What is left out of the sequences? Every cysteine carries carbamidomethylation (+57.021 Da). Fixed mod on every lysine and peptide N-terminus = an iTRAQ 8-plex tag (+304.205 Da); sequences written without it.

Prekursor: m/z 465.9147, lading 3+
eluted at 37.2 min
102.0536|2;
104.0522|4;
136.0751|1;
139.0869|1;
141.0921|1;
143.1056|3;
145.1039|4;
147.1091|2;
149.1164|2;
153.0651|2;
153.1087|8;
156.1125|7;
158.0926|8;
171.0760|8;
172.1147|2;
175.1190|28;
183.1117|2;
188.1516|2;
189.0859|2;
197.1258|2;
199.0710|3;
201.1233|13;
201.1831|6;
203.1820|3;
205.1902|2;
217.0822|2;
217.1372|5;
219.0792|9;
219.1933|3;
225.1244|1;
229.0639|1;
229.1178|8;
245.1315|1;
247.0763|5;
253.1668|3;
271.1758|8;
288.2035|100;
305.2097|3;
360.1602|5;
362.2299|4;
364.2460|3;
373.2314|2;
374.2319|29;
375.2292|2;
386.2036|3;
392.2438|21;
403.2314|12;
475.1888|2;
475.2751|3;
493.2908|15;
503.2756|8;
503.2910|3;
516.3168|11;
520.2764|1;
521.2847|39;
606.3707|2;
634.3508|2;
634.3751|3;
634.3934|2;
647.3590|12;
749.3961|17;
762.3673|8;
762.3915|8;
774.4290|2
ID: SELDMLDIR
Estimated confidence: 99%
Mods: only the fixed ones | Molecular formula: C52[13C]7H102N15[15N]O20S | Bond coverage: 8 of 8 | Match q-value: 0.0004 | Species: Felis catus | Observed mass: 1394.722 Da | Order not shown by the fragments: none
Ion assignments: [(288.2035, "y2"), (521.2847, "b2"), (175.1190, "y1"), (392.2438, "b1"), (749.3961, "b4"), (493.2908, "a2"), (201.1233, "LD-CO internal"), (647.3590, "y5"), (403.2314, "y3"), (516.3168, "y4"), (219.0792, "DM-CO internal"), (271.1758, "y2-NH3"), (762.3915, "y6"), (158.0926, "y1-NH3"), (503.2756, "b2-H2O"), (229.1178, "LD internal"), (247.0763, "DM internal"), (360.1602, "LDM internal"), (217.1372, "ML-CO internal"), (104.0522, "immonium M"), (386.2036, "y3-NH3"), (364.2460, "a1"), (634.3751, "b3"), (606.3707, "a3"), (475.1888, "DMLD internal"), (245.1315, "ML internal")]

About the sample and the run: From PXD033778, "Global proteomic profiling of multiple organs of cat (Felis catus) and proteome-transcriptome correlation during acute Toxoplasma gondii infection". Origin (species): Felis catus. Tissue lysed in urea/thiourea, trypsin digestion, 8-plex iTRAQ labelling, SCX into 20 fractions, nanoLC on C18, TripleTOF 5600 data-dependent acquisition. Recorded for this sample: time: 7 days post-infection. The protease here was trypsin. The mass spectrometer used for acquisition was TripleTOF 5600.